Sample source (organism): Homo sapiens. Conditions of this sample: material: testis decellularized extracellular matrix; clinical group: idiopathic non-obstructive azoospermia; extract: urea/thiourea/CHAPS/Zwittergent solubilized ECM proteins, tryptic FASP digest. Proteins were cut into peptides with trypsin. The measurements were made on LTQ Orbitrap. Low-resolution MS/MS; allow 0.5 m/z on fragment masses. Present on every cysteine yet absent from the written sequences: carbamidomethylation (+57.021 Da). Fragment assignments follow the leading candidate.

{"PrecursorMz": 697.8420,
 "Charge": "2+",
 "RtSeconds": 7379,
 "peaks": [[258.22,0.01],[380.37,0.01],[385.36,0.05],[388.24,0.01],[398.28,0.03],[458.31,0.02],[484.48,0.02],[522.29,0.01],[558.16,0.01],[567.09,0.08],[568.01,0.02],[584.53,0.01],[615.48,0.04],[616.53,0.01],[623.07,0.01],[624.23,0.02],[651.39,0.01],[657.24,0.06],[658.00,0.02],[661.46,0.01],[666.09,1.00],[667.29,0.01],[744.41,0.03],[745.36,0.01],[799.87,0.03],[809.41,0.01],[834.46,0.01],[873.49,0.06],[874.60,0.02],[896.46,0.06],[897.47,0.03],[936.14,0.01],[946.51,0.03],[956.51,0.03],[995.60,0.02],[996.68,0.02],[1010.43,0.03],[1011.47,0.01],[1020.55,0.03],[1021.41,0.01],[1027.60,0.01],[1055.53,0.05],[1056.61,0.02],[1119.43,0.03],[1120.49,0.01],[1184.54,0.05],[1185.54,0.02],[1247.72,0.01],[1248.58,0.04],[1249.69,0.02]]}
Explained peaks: y8 at 1010.43, b3 +RLD at 385.36, b5 +VM at 615.48, b6 +E at 744.41, b7 +E at 873.49, b8 +M(ox) at 1020.55, b9 +V at 1119.43, b10 +E at 1248.58, b5+i at 616.53, b6+i at 745.36, b7+i at 874.60, y8+i at 1011.47, b8+i at 1021.41, b9+i at 1120.49, b10+i at 1249.69
Best candidate: RLDVMEEM(ox)VEK, probability 0.90
Chemical formula: C57H99N15O21S2
Monoisotopic mass: 1393.6581 Da
Error: +8.1 ppm
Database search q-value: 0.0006
From protein: Placenta-specific protein 9 (PLAC9, Q5JTB6)
Location: 48-58
Organism: Homo sapiens
Stretches of unproven order: R1-D3, V4-M5